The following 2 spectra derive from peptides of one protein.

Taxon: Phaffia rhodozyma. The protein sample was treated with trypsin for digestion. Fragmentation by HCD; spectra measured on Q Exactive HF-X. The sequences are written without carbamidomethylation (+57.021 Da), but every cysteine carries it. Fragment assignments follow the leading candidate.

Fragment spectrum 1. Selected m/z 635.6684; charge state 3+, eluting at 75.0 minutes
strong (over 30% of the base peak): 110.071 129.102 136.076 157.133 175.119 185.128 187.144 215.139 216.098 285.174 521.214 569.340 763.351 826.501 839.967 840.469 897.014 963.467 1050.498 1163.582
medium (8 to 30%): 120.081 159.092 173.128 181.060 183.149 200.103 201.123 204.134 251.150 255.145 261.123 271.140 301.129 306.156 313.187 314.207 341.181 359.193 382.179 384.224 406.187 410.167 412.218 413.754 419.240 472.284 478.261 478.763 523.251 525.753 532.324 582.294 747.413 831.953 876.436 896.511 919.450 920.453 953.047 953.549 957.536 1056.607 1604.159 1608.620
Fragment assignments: [(175.119, "y1"), (406.187, "y3"), (521.214, "y4"), (763.351, "y5"), (382.179, "y5(2+)"), (876.436, "y6"), (963.467, "y7"), (1050.498, "y8"), (525.753, "y8(2+)"), (1163.582, "y9"), (582.294, "y9(2+)"), (185.128, "b2"), (313.187, "b3"), (384.224, "b4"), (157.133, "a2"), (271.140, "int AQA"), (314.207, "int SLI"), (359.193, "int TGSL")]
Call: LAQATGSLISSIK[GG]DACR
Match probability: 0.99

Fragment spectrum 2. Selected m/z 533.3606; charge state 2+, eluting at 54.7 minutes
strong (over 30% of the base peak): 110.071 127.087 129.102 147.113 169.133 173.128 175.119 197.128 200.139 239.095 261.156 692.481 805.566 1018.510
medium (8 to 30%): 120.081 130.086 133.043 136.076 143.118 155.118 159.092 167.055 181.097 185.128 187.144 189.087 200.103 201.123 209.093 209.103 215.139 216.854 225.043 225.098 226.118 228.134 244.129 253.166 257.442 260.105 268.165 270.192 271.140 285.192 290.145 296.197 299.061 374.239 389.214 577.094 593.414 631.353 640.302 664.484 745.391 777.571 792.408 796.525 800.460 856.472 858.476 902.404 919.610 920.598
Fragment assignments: [(147.113, "y1"), (261.156, "y2"), (374.239, "y3"), (796.525, "y7"), (270.192, "b2"), (593.414, "b5"), (692.481, "b6"), (805.566, "b7"), (919.610, "b8"), (129.102, "y1-H2O"), (130.086, "y1-NH3"), (244.129, "y2-NH3"), (253.166, "b2-NH3"), (664.484, "a6"), (777.571, "a7")]
Call: LRPILVINK
Match probability: 0.99

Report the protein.
Ribosome assembly protein 1 (A0A0F7SIE8).